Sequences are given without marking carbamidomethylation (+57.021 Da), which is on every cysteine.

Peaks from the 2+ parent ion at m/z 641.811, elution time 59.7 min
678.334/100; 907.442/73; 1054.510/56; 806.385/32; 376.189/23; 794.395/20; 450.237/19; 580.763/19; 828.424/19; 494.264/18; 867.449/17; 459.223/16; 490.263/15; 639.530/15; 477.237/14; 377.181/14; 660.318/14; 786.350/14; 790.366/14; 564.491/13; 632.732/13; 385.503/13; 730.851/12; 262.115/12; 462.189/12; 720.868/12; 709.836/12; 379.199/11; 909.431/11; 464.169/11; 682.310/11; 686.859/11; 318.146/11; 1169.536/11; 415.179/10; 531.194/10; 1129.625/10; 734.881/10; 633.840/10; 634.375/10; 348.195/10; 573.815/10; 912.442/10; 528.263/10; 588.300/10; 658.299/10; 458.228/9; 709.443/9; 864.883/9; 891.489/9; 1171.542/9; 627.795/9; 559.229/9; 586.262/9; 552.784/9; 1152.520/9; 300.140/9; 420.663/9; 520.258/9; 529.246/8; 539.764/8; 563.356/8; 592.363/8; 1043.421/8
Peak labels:
300.140 internal PMA
348.195 a3
376.189 b3
377.181 internal FTQ
379.199 y3
450.237 y4
459.223 b4-H2O
477.237 b4
660.318 y6-H2O
678.334 y6
806.385 y7
907.442 y8
1054.510 y9
1152.520 y10-NH3
1169.536 y10
Candidate sequences:
1) IDFTQPMAMTK (confidence 99%)
Elemental formula: C56H91N13O17S2; Backbone bonds with an ion: 7 of 10; From protein: Heat shock protein HslJ (SAMN05444388_102316, A0A1M5IZ63); Protein's organism: Flavobacterium johnsoniae

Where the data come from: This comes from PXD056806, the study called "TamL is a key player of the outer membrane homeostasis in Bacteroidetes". Species: Flavobacterium johnsoniae. The sample: medium: CYE medium. For digestion, trypsin was used. The instrument was timsTOF Pro.